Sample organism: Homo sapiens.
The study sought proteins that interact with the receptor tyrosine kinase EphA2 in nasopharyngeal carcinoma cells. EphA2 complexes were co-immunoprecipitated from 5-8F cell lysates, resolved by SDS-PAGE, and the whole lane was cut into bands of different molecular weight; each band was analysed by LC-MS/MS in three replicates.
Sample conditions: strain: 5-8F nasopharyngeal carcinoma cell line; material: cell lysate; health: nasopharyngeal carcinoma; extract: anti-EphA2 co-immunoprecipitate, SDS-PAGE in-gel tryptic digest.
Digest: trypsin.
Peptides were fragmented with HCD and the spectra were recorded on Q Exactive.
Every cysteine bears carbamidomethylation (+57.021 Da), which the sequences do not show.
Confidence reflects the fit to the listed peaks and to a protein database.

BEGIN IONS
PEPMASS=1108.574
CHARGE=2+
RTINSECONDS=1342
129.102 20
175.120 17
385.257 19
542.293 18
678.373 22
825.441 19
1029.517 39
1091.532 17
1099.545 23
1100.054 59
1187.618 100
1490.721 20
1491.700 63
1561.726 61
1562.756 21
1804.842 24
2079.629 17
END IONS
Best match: KGNIELASSEPQHFTTTVTR
Chance of being right: 90%
Lower-ranked matches: n/a
PTMs: none
Formula: C95H154N28O33
Calculated monoisotopic mass: 2215.1233 Da
Explained intensity: 57%
Cleavages seen: 6 of 19
From protein: LIM and calponin homology domains-containing protein 1 (LIMCH1, Q9UPQ0)
Position in protein: 649-668
Organism: Homo sapiens
Measured neutral mass: 2215.133 Da
Explained peaks: 175.120 y1, 678.373 y6, 825.441 y7, 1187.618 y10, 1490.721 y13, 542.293 b5, 1029.517 b10, 1099.545 parent-H2O^2, 1100.054 parent-NH3^2